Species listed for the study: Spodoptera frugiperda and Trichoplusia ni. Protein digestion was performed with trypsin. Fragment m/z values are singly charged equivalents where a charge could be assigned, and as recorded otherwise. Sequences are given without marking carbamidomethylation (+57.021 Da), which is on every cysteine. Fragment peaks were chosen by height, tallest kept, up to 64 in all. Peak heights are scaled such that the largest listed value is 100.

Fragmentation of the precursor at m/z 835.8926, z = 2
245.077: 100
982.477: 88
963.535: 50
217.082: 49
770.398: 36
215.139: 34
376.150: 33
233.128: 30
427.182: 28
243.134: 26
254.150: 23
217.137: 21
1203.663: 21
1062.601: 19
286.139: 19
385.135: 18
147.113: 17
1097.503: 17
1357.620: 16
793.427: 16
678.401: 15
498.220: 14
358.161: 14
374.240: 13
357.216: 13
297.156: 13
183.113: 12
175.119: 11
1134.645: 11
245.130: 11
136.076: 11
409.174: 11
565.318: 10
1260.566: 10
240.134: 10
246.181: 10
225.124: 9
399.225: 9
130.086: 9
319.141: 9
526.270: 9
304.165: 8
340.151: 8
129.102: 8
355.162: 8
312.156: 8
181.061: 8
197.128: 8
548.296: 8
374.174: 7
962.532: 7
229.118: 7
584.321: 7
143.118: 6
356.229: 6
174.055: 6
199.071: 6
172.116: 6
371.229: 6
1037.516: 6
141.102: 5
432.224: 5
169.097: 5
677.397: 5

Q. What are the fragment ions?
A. 175.119 y1, 584.321 y4, 770.398 y5, 982.477 y7, 1097.503 y8, 1260.566 y9, 1357.620 y10, 243.134 b2, 225.124 b2-H2O, 215.139 a2, 376.150 internal PYD, 136.076 imm. Y

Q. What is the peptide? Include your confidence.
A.
1) ELAPYDPDWFYVR [99%]

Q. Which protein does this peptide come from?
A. Sortilin-related receptor (LOC118267786, A0A9R0D2J0, Spodoptera frugiperda), residues 44 to 56 (shared; other genes: 1).

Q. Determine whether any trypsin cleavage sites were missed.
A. The peptide contains none.

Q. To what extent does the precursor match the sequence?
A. The error is -4.2 ppm, given a calculated m/z of 835.8961.